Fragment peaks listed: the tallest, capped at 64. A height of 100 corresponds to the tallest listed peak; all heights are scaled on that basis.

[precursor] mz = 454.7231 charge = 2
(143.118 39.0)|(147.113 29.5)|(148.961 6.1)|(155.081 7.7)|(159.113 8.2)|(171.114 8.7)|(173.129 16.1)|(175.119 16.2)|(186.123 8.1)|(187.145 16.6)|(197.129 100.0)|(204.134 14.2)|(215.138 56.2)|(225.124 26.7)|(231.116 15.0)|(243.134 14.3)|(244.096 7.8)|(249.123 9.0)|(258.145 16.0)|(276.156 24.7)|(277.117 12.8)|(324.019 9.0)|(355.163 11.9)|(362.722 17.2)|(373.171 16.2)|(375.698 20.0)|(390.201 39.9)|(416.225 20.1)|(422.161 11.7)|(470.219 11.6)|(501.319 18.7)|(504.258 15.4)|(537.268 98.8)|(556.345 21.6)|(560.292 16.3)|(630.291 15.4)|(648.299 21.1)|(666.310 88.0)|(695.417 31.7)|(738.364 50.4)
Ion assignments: 147.113 (y1 +K); 276.156 (y2 +E); 390.201 (y3 +N); 537.268 (y4 +F); 666.310 (y5 +E); 243.134 (b2 +EL); 258.145 (y2-H2O); 373.171 (y3-NH3); 648.299 (y5-H2O); 225.124 (b2-H2O); 215.138 (a2); 249.123 (int. EF-CO); 277.117 (int. EF)
Best hit: ELEFNEK [firm, 99%]
Mods: none; Chemical formula: C40H61N9O15; Theoretical neutral mass: 907.4287 Da; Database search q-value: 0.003; Precursor neutral mass: 907.432 Da

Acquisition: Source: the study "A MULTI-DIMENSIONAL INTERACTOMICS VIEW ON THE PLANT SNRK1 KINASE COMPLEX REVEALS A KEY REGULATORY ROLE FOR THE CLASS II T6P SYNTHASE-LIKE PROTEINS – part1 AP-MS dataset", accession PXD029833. Sampled organism(s): Arabidopsis thaliana. The digestion used trypsin.